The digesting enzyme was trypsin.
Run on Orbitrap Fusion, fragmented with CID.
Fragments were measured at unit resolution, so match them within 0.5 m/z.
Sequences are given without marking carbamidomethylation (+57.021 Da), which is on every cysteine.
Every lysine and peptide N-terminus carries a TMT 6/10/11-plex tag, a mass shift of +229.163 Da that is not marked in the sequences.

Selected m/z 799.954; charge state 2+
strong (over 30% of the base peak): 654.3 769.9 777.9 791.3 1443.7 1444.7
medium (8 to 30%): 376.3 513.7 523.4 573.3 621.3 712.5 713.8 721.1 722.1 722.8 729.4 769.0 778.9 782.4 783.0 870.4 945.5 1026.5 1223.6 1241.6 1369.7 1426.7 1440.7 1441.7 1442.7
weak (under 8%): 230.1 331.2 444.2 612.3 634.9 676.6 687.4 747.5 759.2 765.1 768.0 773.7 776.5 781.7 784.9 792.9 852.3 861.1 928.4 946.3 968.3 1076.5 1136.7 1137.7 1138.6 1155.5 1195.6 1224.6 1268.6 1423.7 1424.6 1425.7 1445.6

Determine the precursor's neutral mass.
1597.893 Da = 2 × (m/z − 1.00728).

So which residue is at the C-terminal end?
Lysine [K].

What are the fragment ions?
331.2: b1
376.3: y1
444.2: b2
513.7: y6++
523.4: y2
573.3: b3
612.3: b8++
634.9: y8++
654.3: y3
712.5: b4-NH3
729.4: b4
791.3: p-H2O++
870.4: y5
928.4: b6-NH3
945.5: b6
946.3: b6 M+1
1026.5: y6
1076.5: b7
1138.6: y7-NH3
1155.5: y7
1195.6: a8
1223.6: b8
1224.6: b8 M+1
1268.6: y8

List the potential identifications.
TIERSEMFK - 99%

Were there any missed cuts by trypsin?
1 in total, after R4.